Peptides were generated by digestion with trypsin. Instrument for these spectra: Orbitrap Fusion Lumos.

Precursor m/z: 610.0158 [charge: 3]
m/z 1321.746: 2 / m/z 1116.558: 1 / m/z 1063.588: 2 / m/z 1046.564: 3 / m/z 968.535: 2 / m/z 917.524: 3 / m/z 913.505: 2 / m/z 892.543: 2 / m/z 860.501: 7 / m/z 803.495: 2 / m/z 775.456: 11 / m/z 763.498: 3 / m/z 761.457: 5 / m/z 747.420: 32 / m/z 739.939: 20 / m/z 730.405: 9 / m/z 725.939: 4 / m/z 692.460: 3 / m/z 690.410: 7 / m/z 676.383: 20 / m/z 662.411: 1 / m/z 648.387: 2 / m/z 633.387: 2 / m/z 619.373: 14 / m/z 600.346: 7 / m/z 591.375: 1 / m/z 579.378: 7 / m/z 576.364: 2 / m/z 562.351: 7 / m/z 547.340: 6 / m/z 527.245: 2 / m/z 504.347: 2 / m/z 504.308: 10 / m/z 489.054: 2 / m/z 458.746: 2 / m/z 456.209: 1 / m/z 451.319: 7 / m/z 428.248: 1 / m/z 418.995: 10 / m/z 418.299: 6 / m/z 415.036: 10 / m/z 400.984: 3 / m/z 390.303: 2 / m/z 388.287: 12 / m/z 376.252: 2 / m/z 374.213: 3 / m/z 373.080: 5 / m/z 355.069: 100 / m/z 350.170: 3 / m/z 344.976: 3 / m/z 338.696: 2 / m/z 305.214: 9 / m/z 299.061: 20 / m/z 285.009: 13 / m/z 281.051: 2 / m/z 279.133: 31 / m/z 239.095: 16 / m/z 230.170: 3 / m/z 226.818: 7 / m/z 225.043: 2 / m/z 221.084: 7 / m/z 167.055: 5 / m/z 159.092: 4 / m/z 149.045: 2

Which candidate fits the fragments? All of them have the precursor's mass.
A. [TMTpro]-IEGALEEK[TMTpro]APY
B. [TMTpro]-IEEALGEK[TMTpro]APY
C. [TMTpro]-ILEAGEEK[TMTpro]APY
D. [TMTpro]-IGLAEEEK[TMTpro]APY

B; [TMTpro]-IEEALGEK[TMTpro]APY. Ion matches (b and y): 8 for A, 12 for B, 7 for C and 7 for D.

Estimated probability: 0.99
Fragment assignments:
279.13 → y2
305.21 → tag ion
350.17 → y3
390.30 → a1
418.30 → b1
547.34 → b2
619.37 → internal-GEK[TMTpro]
633.39 → internal-EK[TMTpro]A
648.39 → a3
676.38 → b3
690.41 → internal-GEK[TMTpro]A
739.94 → b8++
747.42 → b4
775.46 → b9++
860.50 → b5
917.52 → b6
968.54 → y6
1046.56 → b7